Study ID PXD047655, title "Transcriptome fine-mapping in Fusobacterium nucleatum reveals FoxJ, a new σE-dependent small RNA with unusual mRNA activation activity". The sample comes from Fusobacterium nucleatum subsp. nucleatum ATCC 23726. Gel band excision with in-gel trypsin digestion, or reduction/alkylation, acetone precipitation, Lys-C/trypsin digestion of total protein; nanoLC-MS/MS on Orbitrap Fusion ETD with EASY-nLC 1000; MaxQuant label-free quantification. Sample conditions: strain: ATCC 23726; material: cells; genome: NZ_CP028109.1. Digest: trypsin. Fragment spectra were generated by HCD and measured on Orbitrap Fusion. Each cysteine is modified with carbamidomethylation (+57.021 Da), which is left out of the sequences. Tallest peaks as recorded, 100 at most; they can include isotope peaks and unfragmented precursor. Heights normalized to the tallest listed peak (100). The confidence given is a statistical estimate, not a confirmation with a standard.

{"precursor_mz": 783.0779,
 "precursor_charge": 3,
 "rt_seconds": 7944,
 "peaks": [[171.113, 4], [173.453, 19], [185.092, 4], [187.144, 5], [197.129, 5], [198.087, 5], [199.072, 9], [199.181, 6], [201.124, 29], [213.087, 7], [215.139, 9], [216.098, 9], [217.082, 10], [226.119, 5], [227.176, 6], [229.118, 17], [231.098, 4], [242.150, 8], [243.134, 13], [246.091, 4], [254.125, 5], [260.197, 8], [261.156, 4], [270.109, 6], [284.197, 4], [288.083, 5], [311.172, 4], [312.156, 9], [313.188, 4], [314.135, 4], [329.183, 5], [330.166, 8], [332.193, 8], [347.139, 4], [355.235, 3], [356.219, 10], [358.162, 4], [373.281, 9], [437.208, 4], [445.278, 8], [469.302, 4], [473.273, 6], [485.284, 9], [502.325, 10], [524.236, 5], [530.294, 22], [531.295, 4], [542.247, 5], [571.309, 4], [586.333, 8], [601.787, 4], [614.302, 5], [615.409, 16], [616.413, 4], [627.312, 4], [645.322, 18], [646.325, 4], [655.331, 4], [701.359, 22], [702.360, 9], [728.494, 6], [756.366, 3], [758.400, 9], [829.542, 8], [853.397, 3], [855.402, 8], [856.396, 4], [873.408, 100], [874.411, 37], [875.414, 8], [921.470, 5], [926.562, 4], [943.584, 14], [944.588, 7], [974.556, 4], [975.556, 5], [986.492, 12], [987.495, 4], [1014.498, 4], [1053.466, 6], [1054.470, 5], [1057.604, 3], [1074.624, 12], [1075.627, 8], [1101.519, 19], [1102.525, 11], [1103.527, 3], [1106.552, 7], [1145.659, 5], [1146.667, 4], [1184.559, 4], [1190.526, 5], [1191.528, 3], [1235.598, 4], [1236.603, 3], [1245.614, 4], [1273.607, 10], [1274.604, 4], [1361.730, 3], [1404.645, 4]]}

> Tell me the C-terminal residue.
K = lysine.

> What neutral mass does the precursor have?
2346.212 Da, where the mass equals 3 times (m/z − 1.00728).

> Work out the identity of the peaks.
260.20 [y2+ +IK], 373.28 [y3+ +L], 187.14 [y3++], 502.33 [y4+ +E], 615.41 [y5+ +L], 728.49 [y6+ +I], 829.54 [y7+ +T], 943.58 [y8+ +N], 1074.62 [y9+ +M], 1145.66 [y10+ +A], 1361.73 [y12+ +DT], 485.28 [b4+], 586.33 [b5+ +T], 701.36 [b6+ +D], 873.41 [b8+ +GD], 437.21 [b8++], 986.49 [b9+ +I], 1101.52 [b10+ +D], 601.79 [b11++ +T], 1273.61 [b12+ +A], 1404.65 [b13+ +M], 926.56 [y8-NH3+], 1057.60 [y9-NH3+], 254.13 [b2-NH3+], 855.40 [b8-H2O+], 1184.56 [b11-H2O+], 1245.61 [a12+], 197.13 [int(TL-H2O)], 198.09 [int(NT-H2O)], 199.07 [int(TD-H2O)], 199.18 [int(IL-CO)], 201.12 [int(DI-CO)], 215.14 [int(TL)], 216.10 [int(NT)], 217.08 [int(TD)], 227.18 [int(IL)], 229.12 [int(DI)], 243.13 [int(LE)], 246.09 [int(MN)], 288.08 [int(DGD)], 311.17 [int(NTI-H2O)], 312.16 [int(LTD-H2O)], 329.18 [int(NTI)], 330.17 [int(LTD)], 347.14 [int(MNT)], 356.22 [int(ILE)], 469.30 [int(ILEL)], 616.41 [y5+ iso1], 702.36 [b6+ iso1], 874.41 [b8+ iso1], 875.41 [b8+ iso2], 944.59 [y8+ iso1], 987.50 [b9+ iso1], 1075.63 [y9+ iso1], 1102.53 [b10+ iso1], 1103.53 [b10+ iso2], 1146.67 [y10+ iso1], 1274.60 [b12+ iso1]

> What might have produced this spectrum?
{"NRTLTDGDIDTAMNTILELIK": "confident"}

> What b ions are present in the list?
b4, b5, b6, b8, b9, b10, b11, b12 and b13.

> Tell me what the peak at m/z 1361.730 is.
m/z 1361.730 is labelled y12+, which refers to the last 12 residues (DTAMNTILELIK), charge 1+.

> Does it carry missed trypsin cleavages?
Yes; the enzyme missed 1, after R2.

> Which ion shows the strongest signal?
What appears at m/z 873.408 is b8+, namely the first 8 residues (NRTLTDGD), charge 1+.